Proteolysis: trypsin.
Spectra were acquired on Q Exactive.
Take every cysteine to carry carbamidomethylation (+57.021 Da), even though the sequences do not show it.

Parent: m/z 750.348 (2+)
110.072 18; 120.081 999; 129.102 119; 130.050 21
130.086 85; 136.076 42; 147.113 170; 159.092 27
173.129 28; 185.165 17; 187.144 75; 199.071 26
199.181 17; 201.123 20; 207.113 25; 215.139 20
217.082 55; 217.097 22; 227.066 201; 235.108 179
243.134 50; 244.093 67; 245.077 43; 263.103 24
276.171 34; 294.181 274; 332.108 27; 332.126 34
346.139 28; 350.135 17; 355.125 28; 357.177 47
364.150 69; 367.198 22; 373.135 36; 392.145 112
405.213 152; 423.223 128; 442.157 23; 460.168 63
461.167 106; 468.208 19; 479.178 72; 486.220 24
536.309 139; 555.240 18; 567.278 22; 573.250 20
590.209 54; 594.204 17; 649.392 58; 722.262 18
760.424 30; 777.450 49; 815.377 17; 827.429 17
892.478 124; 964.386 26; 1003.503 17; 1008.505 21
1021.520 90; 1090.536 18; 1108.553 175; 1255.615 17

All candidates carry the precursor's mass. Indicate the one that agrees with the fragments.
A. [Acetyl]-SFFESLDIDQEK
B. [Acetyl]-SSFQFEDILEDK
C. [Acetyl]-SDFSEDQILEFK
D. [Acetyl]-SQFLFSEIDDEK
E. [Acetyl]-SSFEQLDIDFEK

[Acetyl]-SDFSEDQILEFK, choice C. Ion matches (b and y): 2 for A, 5 for B, 15 for C, 2 for D and 5 for E.

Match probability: 99%
Identified fragments: 120.081 = immonium F, 129.102 = y1-H2O, 130.050 = b1, 130.086 = y1-NH3, 147.113 = y1, 207.113 = int(FS-CO), 215.139 = int(LE-CO), 217.082 = a2, 217.097 = int(FS-H2O), 227.066 = b2-H2O, 235.108 = int(FS), 243.134 = int(LE), 244.093 = int(DQ), 245.077 = b2, 263.103 = int(DF), 276.171 = y2-H2O, 294.181 = y2, 332.108 = int(SED), 332.126 = int(DFS-H2O), 350.135 = int(DFS), 355.125 = int(EDQ-H2O), 357.177 = int(DQI), 364.150 = a3, 373.135 = int(EDQ), 392.145 = b3, 405.213 = y3-H2O, 423.223 = y3, 460.168 = int(SEDQ), 461.167 = b4-H2O, 479.178 = b4, 486.220 = int(EDQI), 536.309 = y4, 590.209 = b5-H2O, 649.392 = y5, 760.424 = y6-NH3, 777.450 = y6, 892.478 = y7, 964.386 = b8, 1003.503 = y8-H2O, 1021.520 = y8, 1090.536 = y9-H2O, 1108.553 = y9, 1255.615 = y10